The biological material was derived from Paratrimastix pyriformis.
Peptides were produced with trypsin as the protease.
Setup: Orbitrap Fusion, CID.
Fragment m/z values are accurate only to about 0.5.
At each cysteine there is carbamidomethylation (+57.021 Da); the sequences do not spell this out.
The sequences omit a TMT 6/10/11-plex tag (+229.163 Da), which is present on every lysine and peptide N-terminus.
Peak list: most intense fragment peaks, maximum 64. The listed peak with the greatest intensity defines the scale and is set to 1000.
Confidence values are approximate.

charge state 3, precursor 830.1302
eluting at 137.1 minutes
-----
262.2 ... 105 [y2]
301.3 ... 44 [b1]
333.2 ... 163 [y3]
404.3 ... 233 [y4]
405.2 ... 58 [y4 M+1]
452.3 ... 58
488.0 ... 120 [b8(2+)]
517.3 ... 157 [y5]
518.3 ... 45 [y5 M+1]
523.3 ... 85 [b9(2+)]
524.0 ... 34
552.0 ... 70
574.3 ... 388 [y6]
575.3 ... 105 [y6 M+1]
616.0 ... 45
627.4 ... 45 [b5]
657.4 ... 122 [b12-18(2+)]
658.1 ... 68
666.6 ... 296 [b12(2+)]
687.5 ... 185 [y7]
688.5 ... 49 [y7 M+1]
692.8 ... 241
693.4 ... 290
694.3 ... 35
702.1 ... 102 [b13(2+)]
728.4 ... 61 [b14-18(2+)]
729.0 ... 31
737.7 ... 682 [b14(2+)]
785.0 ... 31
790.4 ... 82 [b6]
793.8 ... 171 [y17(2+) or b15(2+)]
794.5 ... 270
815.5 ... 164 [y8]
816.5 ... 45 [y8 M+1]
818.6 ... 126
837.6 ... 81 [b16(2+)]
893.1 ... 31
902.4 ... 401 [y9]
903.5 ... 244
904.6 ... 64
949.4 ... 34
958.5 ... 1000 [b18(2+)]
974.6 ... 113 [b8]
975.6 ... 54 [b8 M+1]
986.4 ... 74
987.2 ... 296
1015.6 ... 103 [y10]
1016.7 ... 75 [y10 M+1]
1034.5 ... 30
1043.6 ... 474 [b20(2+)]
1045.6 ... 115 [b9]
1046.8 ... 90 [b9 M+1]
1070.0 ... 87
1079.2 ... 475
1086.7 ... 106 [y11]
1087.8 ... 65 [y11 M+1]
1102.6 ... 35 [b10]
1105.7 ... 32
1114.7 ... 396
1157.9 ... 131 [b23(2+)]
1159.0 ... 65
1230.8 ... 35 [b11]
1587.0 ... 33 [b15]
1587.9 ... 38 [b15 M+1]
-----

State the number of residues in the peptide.
24 residues long.

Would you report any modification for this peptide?
No, nothing to report.

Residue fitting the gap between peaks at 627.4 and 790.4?
Taking the difference yields 163.0, in agreement with tyrosine (Y), residue mass 163.1.

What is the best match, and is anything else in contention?
APSAAYLAAGQTAALSQLGLAASR
Estimated probability: 99%